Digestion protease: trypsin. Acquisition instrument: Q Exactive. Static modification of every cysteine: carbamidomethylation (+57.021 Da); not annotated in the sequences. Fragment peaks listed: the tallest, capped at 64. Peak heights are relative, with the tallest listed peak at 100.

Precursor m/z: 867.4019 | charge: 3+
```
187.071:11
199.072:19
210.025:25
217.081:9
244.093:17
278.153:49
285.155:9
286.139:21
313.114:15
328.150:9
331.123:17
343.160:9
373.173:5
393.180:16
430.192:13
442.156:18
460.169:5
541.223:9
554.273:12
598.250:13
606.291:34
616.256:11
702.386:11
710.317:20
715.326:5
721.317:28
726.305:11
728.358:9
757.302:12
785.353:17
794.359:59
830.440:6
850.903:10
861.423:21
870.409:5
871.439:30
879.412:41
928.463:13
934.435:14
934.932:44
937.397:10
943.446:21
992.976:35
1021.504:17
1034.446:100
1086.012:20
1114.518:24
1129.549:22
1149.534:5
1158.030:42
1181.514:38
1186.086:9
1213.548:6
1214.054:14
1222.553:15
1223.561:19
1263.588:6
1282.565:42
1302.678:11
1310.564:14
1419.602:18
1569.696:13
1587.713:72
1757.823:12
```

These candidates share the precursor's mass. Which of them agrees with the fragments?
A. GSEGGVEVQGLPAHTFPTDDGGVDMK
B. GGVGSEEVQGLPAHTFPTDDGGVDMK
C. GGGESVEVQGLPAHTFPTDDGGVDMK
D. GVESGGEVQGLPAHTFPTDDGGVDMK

D

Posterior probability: 0.99
Peak identities:
y10 1034.45
y15 1587.71
y15(2+) 794.36
y2 278.15
y18-17(2+) 934.93
y23(2+) 1158.03
y12 1282.57
y17(2+) 879.41
y11 1181.51
y19(2+) 992.98
y6 606.29
y7 721.32
y22(2+) 1114.52
y18(2+) 943.45
b3 286.14
y13(2+) 710.32
y21(2+) 1086.01
internal ES-18 199.07
internal GGE 244.09
y15-18(2+) 785.35
internal ESGG 331.12
y3 393.18
y24(2+) 1222.55
y24-17(2+) 1214.05
y18-18(2+) 934.44
b5 430.19
b7-18 598.25
y15-18 1569.70
y17 1757.82
internal PAHTF 554.27
internal GE 187.07
b7 616.26
y9 937.40
y16(2+) 850.90
internal VQG 285.16
internal ES 217.08
internal GGEV 343.16
y25-17(2+) 1263.59
y24-18(2+) 1213.55
y23-17(2+) 1149.53
b4 373.17
y17-18(2+) 870.41
b8 715.33